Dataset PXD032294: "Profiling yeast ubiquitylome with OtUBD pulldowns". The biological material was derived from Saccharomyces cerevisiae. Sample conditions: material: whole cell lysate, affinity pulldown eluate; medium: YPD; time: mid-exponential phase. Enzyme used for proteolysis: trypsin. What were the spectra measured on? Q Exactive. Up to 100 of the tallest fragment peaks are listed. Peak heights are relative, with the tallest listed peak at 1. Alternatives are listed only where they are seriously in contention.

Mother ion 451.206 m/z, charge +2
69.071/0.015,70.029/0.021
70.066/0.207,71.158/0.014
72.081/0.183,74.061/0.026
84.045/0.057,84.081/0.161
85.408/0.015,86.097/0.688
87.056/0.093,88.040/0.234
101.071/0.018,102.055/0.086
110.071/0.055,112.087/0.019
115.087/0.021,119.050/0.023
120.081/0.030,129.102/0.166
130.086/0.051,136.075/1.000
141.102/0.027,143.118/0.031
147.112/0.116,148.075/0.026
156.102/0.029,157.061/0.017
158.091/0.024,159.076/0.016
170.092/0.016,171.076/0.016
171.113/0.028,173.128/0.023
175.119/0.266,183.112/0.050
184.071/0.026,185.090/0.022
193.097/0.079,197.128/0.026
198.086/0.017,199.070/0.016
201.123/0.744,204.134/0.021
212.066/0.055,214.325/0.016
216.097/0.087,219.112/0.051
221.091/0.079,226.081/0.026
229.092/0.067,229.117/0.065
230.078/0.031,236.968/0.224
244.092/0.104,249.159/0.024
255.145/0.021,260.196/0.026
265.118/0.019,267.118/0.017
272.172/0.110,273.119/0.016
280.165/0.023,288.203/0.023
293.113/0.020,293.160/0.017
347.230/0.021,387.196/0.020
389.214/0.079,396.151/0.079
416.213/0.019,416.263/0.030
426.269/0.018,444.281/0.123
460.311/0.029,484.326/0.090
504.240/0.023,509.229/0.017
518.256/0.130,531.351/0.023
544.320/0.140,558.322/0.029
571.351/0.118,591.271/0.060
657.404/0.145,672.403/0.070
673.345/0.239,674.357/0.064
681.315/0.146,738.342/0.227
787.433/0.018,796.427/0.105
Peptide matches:
  YGYEVDR (confidence 98%)
PTMs: none
Formula: C40H56N10O14
Share of listed intensity explained: 33%
Backbone bonds with an ion: 5 of 6
Taxon: Saccharomyces cerevisiae
Observed mass: 900.397 Da
Peak identities: y1 at 175.12, y3 at 389.21, y4 at 518.26, y5 at 681.32, y6 at 738.34, b2 at 221.09, y1-NH3 at 158.09, y2-NH3 at 273.12, a2 at 193.10, V immonium at 72.08, E-H2O immonium at 84.05, D immonium at 88.04, E immonium at 102.06, R-NH3 immonium at 112.09, Y immonium at 136.08